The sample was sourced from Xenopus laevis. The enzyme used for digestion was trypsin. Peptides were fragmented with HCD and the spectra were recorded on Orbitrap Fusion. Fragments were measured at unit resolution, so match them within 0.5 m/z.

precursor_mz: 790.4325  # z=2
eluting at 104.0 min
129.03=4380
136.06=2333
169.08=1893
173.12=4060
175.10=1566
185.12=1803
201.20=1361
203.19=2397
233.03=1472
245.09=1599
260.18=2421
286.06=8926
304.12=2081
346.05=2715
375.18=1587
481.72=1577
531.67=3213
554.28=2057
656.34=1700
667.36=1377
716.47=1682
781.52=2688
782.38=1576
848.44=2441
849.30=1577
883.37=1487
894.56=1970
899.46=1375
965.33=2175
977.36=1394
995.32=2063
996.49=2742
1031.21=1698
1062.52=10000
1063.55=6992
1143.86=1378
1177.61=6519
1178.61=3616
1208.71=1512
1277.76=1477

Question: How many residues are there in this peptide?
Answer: Residues: 14.

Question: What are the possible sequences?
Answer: ATMVDPAINLFFIK
Confidence: 0.99

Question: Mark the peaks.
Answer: 260.18 is y(2) | 554.28 is y(4) | 667.36 is y(5) | 894.56 is y(7) | 1062.52 is y(9) | 531.67 is y(9)++ | 1177.61 is y(10) | 173.12 is b(2) | 304.12 is b(3) | 129.03 is y(1)-H2O | 286.06 is b(3)-H2O | 375.18 is a(4) | 1063.55 is y(9) isotope | 1178.61 is y(10) isotope

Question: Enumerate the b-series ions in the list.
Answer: b2 and b3.

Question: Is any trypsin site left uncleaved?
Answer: No.

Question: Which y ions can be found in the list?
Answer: y2, y4, y5, y7, y9 and y10.

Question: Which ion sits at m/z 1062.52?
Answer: Peak at m/z 1062.52, assigned y(9): the last 9 residues (PAINLFFIK), charge 1+.